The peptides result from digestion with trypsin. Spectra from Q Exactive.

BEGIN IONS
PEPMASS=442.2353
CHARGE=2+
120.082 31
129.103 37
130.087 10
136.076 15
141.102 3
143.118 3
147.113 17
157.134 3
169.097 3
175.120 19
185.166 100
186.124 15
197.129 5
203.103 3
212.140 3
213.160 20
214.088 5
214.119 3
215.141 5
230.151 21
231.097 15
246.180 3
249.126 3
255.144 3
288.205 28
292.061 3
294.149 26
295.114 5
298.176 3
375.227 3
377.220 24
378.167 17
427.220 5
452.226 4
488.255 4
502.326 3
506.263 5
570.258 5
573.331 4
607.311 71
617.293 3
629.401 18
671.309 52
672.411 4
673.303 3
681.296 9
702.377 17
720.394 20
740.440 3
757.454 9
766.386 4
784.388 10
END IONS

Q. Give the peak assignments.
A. 147.113 = y1, 294.149 = y2, 570.258 = y4, 671.309 = y5, 784.388 = y6, 213.160 = b2, 129.103 = y1-H2O, 130.087 = y1-NH3, 230.151 = y2-CH4SO, 377.220 = y3-CH4SO, 506.263 = y4-CH4SO, 607.311 = y5-CH4SO, 720.394 = y6-CH4SO, 766.386 = y6-H2O, 185.166 = a2, 378.167 = internal TEF, 120.082 = immonium F

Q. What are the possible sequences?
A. VLTEFM[Oxidation]K 0.98

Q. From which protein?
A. Trigger factor-like protein TIG, Chloroplastic (TIG, Q8S9L5), residues 126 to 132; number of other genes with the same peptide: 1.

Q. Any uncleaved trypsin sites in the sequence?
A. Missed cleavages: none.

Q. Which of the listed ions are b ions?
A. b2.

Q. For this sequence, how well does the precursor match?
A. From the calculated m/z, 442.2333, an error of +4.5 ppm follows.